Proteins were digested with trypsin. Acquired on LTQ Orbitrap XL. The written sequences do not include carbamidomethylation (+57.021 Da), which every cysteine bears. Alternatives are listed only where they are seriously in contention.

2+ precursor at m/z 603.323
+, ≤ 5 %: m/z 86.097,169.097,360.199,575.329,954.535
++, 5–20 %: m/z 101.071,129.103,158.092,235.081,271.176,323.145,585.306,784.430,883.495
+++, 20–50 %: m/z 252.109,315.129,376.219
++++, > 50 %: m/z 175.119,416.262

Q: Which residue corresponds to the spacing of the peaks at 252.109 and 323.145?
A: Gap: 71.036 | Match: alanine (A) | Residue mass: 71.037

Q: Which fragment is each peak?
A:
- 86.097: Imm-L/I
- 158.092: y1-NH3
- 175.119: y1
- 235.081: b2-NH3
- 252.109: b2
- 323.145: b3
- 360.199: y3
- 784.430: y7
- 883.495: y8
- 954.535: y9

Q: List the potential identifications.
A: NHAVVLPDANR
P(correct): 99%

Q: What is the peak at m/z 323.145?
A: m/z 323.145 is labelled b3, which refers to the first 3 residues (NHA), charge 1+.

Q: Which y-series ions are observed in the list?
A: y1, y3, y7, y8 and y9.

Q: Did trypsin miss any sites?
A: Zero missed sites.

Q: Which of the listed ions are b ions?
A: b2 and b3.